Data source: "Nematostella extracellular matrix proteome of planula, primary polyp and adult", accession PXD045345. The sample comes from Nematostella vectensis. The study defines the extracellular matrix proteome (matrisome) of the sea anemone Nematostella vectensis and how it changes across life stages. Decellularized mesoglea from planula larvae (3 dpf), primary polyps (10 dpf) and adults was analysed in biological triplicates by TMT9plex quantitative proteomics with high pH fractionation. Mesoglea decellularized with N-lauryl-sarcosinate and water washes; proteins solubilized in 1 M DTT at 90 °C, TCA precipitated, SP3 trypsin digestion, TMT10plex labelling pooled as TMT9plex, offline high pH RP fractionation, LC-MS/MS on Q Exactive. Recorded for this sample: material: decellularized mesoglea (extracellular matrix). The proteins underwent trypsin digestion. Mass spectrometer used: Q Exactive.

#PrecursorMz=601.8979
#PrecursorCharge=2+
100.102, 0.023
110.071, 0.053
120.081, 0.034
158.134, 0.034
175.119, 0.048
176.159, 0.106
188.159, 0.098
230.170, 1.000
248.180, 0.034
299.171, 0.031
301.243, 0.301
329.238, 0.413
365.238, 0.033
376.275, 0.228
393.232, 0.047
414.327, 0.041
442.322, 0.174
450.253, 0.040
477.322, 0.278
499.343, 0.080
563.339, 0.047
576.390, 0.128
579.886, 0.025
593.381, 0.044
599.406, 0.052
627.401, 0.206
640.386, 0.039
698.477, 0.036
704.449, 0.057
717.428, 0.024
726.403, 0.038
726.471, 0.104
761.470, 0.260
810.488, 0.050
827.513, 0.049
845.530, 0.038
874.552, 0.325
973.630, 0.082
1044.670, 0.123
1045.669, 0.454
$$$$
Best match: [TMT6plex]-VLGQVTK[TMT6plex]
Match probability: 99%
Chemical formula: C49[13C]8H101N11[15N]2O14
Matched intensity: 73%
Bond coverage: 6 of 6
Source protein: Small ribosomal subunit protein uS17 (NEMVEDRAFT_v1g239074, A7RL80)
Location: 22-28
Annotated peaks:
376.275,y(1)
477.322,y(2)
576.390,y(3)
704.449,y(4)
761.470,y(5)
874.552,y(6)
329.238,b(1)
442.322,b(2)
499.343,b(3)
627.401,b(4)
726.471,b(5)
827.513,b(6)
810.488,b(6)-NH3
301.243,a(1)
414.327,a(2)
599.406,a(4)
698.477,a(5)
593.381,prec-NH3 2+
299.171,internal LGQ
230.170,whole tag